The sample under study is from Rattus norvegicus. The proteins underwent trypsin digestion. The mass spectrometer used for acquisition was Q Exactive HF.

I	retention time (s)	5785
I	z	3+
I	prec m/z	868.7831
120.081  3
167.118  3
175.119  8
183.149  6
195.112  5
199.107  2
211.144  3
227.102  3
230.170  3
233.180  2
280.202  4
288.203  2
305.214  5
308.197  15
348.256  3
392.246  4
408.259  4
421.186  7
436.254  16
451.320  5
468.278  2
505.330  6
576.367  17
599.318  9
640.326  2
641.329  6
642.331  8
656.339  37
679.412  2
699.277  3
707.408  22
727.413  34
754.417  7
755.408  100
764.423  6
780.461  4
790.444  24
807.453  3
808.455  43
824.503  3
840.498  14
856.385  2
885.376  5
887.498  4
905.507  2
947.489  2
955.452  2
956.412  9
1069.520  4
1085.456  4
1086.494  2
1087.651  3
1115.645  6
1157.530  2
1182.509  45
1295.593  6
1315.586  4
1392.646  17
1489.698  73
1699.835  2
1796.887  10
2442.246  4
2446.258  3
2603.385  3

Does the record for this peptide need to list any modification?
Yes, it is modified: a TMTpro tag on the N-terminus.

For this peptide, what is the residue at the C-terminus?
That is arginine (R).

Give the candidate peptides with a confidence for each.
[TMTpro]-SLAMTPPLPPLPEASVYDMDR (secure, 99%)

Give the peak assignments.
167.118,internal PP-CO
175.119,y1
183.149,internal PL-CO
195.112,internal PP
199.107,internal TP
211.144,internal PL
227.102,internal PE
305.214,intact tag
308.197,internal PPL
392.246,b1
421.186,y3
505.330,b2
576.367,b3
679.412,a4
699.277,y5
707.408,b4
780.461,a5
790.444,b5-H2O
808.455,b5
885.376,y7
887.498,b6-H2O
905.507,b6
956.412,y8
1085.456,y9
1087.651,a8
1115.645,b8
1182.509,y10
1295.593,y11
1392.646,y12
1489.698,y13
1699.835,y15
1796.887,y16

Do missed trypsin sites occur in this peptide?
Count: 0.

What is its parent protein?
Sorbin and SH3 domain containing 1 (Sorbs1, A0ABK0LDC1), residues 1318 to 1338.

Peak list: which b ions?
b1, b2, b3, b4, b5, b6 and b8.

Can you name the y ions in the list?
y1, y3, y5, y7, y8, y9, y10, y11, y12, y13, y15 and y16.